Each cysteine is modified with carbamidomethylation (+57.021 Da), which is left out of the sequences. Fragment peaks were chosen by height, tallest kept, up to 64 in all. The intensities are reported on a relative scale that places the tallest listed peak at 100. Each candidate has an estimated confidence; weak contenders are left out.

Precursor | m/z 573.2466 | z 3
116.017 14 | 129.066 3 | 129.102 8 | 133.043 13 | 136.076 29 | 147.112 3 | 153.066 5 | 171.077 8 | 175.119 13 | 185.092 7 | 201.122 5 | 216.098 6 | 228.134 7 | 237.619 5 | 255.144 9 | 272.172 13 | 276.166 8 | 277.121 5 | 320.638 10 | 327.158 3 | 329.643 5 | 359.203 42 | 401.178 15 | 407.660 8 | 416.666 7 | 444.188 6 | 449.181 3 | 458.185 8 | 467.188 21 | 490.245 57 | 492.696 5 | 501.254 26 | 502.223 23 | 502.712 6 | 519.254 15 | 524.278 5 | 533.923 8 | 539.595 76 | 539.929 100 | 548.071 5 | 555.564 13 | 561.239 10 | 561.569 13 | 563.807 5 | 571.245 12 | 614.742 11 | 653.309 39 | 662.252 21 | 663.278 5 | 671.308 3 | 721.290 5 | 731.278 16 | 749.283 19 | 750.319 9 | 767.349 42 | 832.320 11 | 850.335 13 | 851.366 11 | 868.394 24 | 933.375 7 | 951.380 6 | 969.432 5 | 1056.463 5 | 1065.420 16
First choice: REDTCSTTNYMSPR 99%
Mods: only the fixed ones
Bonds covered: 11 of 13
Precursor neutral mass: 1716.718 Da
Residues the ladder does not order: R1-D3
Labelled peaks: {"133.043": "imm. C(cam)", "136.076": "imm. Y", "175.119": "y1", "185.092": "int(SP)", "216.098": "int(TN)", "255.144": "y2-NH3", "272.172": "y2", "327.158": "y5++", "359.203": "y3", "401.178": "b3", "416.666": "b7-H2O++", "467.188": "b8-H2O++", "490.245": "y4", "502.223": "b4", "614.742": "b10++", "653.309": "y5", "662.252": "b5", "721.290": "a6", "731.278": "b6-H2O", "749.283": "b6", "750.319": "y6-NH3", "767.349": "y6", "832.320": "b7-H2O", "850.335": "b7", "851.366": "y7-NH3", "868.394": "y7", "933.375": "b8-H2O", "951.380": "b8", "969.432": "y8", "1056.463": "y9", "1065.420": "b9"}

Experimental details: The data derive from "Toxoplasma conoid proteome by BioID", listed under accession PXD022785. The sample was obtained from Toxoplasma gondii RH. Sample conditions: strain: RH Δku80 TATi; material: tachyzoites; treatment: biotin; dose: 150 µM; time: 24 h; medium: ED1 medium in human foreskin fibroblasts; extract: streptavidin pulldown. The protein sample was treated with trypsin for digestion. The spectra were recorded on Q Exactive.